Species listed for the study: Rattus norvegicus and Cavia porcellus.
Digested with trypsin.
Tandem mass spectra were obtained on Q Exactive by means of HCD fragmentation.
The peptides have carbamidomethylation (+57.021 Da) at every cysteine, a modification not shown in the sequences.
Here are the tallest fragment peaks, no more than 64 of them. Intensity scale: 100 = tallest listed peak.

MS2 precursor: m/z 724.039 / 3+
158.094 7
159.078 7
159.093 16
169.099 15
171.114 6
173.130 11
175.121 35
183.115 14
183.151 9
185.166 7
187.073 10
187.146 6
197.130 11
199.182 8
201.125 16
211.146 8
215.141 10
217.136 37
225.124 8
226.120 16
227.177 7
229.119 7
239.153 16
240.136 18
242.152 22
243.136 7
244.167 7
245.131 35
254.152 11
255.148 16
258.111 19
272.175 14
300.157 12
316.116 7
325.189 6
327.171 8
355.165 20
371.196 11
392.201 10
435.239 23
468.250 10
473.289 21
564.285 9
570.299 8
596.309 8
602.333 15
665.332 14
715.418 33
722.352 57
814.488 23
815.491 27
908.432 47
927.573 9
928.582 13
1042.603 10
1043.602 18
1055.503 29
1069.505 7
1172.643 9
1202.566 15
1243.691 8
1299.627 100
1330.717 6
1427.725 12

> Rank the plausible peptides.
FPAGELQKPFFWGTEYPR
Confidence: confident
Next best: none in contention

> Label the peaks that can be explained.
m/z 158.094: y1-NH3+
m/z 159.078: int(GT)
m/z 159.093: imm W
m/z 169.099: int(PA)
m/z 175.121: y1+
m/z 187.073: int(GE)
m/z 215.141: int(EL-CO)
m/z 217.136: a2+
m/z 225.124: int(EL-H2O)
m/z 226.120: int(PAG)
m/z 242.152: int(LQ)
m/z 243.136: int(EL)
m/z 245.131: b2+
m/z 255.148: y2-NH3+
m/z 258.111: int(AGE)
m/z 272.175: y2+
m/z 300.157: int(GEL)
m/z 355.165: int(PAGE)
m/z 371.196: int(ELQ)
m/z 392.201: int(PFF)
m/z 435.239: y3+
m/z 468.250: int(PAGEL)
m/z 564.285: y4+
m/z 596.309: int(PAGELQ)
m/z 665.332: y5+
m/z 722.352: y6+
m/z 908.432: y7+
m/z 1055.503: y8+
m/z 1202.566: y9+
m/z 1299.627: y10+
m/z 1427.725: y11+

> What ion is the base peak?
Peak m/z 1299.627 -> y10+: the last 10 residues (PFFWGTEYPR), charge 1+.